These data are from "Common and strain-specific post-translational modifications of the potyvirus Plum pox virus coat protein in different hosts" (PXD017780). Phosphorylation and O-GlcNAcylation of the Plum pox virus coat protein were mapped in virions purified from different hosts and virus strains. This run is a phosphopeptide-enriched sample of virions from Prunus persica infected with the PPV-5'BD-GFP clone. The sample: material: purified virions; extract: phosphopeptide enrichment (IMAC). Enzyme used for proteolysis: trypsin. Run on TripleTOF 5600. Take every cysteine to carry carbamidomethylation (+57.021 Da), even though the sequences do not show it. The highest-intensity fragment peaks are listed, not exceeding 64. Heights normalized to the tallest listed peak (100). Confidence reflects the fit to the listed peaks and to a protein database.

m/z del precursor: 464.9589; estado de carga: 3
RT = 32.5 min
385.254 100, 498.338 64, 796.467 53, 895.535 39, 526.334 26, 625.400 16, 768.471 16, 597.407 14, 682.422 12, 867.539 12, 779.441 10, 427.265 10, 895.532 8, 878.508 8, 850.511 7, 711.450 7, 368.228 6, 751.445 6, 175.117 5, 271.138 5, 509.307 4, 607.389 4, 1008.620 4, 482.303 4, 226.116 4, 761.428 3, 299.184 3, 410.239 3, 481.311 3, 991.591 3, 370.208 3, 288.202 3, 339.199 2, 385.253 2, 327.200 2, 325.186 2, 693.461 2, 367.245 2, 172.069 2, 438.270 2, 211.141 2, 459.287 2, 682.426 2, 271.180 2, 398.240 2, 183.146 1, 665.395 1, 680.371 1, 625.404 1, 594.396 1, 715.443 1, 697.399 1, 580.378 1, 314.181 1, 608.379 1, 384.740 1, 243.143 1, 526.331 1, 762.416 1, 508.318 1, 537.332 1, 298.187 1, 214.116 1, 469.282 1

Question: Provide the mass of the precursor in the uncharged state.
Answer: 1391.855 Da, found by subtracting 1.00728 from the m/z and multiplying the difference by 3.

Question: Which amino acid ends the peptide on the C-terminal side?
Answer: It is arginine (R).

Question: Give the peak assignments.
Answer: y1 = 175.117, int. VGN = 271.138, y2-NH3 = 271.180, y2 = 288.202, b3 = 314.181, int. NLV = 327.200, y3-H2O = 367.245, y3-NH3 = 368.228, int. VVGN = 370.208, y7++ = 384.740, y3 = 385.254, int. ANLV = 398.240, b4-NH3 = 410.239, b4 = 427.265, parent-NH3+++ = 459.287, y4-NH3 = 481.311, y4 = 498.338, b5-H2O = 508.318, b5-NH3 = 509.307, b5 = 526.334, y5-NH3 = 580.378, y5 = 597.407, b6-H2O = 607.389, b6-NH3 = 608.379, b6 = 625.404, b7-NH3 = 665.395, b7 = 682.426, y6 = 711.450, y7-NH3 = 751.445, y7 = 768.471, b8-NH3 = 779.441, b8 = 796.467, y8-NH3 = 850.511, y8 = 867.539, b9-NH3 = 878.508, b9 = 895.535, b10-NH3 = 991.591, b10 = 1008.620

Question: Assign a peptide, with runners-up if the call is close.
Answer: KANLVVGNVLPLR
ID confidence: confident, 99%

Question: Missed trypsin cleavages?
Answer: Yes: after K1 (1 in all).

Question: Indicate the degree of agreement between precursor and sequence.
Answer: The m/z should be 464.9610 in theory, so the error is -4.6 ppm.